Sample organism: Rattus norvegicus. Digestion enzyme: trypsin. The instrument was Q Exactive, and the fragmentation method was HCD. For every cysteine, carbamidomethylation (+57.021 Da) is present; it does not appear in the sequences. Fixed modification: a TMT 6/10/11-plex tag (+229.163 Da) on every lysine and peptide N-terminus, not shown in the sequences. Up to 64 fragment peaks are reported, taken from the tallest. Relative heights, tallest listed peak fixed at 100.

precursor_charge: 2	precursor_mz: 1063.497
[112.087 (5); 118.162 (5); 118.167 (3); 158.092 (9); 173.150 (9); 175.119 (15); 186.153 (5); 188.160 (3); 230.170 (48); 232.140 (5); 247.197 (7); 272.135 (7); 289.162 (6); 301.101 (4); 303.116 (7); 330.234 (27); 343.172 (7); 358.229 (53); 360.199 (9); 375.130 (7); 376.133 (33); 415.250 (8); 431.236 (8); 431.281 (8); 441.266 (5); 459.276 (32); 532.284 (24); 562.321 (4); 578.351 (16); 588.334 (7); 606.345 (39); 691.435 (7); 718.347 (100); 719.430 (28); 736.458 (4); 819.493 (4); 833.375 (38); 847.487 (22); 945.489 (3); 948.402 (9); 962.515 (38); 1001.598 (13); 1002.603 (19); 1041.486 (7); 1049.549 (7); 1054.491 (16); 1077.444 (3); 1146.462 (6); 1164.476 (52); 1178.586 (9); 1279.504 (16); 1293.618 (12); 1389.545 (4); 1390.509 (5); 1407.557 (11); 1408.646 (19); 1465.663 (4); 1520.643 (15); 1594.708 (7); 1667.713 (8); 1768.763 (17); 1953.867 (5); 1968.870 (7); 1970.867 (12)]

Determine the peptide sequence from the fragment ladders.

The neutral mass of the precursor (m/z 1063.497, 2+) is 2124.979 Da.

y series, C-terminal residue first, counted from water plus a proton (19.018):
y1 175.119: +156.101 = R
y2 232.140: +57.021 = G
y3 289.162: +57.022 = G
y4 360.199: +71.037 = A
y5 431.236: +71.037 = A
y6 532.284: +101.048 = T
y 718.347: +186.063 = a gap (could be W, or A + D, or E + G, in either order)
y 833.375: +115.028 = D
y 948.402: +115.027 = D
y 1077.444: +129.042 = E
y 1164.476: +87.032 = S
y 1279.504: +115.028 = D
y 1407.557: +128.053 = Q
y 1520.643: +113.086 = L/I
y 1667.713: +147.070 = F
y 1768.763: +101.050 = T
MH+ - last y ion: 357.22 = Q with the terminal +229.16

Take a proton (1.007) as the start and read the b series from the N-terminus:
b1 358.229: +357.222 = Q with the terminal +229.16
b2 459.276: +101.047 = T
b3 606.345: +147.069 = F
b4 719.430: +113.085 = L/I
b5 847.487: +128.057 = Q
b6 962.515: +115.028 = D
b7 1049.549: +87.034 = S
b8 1178.586: +129.037 = E
b9 1293.618: +115.032 = D
b10 1408.646: +115.028 = D
b11 1465.663: +57.017 = G
b12 1594.708: +129.045 = E

Assigned peptide QTFLQDSEDDGETAAGGR, theoretical mass 2124.976 Da. The mass differences alone cannot distinguish L from I.

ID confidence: secure, 99%
Peak labels: immonium R-17 at 112.087, y1-17 at 158.092, y1 at 175.119, tag ion at 230.170, y2 at 232.140, y3-17 at 272.135, y3 at 289.162, a1 at 330.234, y4-17 at 343.172, b1 at 358.229, y4 at 360.199, y5 at 431.236, a2 at 431.281, b2-18 at 441.266, b2 at 459.276, y6 at 532.284, a3 at 578.351, b3-18 at 588.334, b3 at 606.345, a4 at 691.435, y8 at 718.347, b4 at 719.430, a5 at 819.493, y9 at 833.375, b5 at 847.487, b6-17 at 945.489, y10 at 948.402, b6 at 962.515, b7 at 1049.549, precursor-18^2 at 1054.491, y11 at 1077.444, y12-18 at 1146.462, y12 at 1164.476, b8 at 1178.586, y13 at 1279.504, b9 at 1293.618, y14-18 at 1389.545, y14 at 1407.557, b10 at 1408.646, b11 at 1465.663, y15 at 1520.643, b12 at 1594.708, y16 at 1667.713, y17 at 1768.763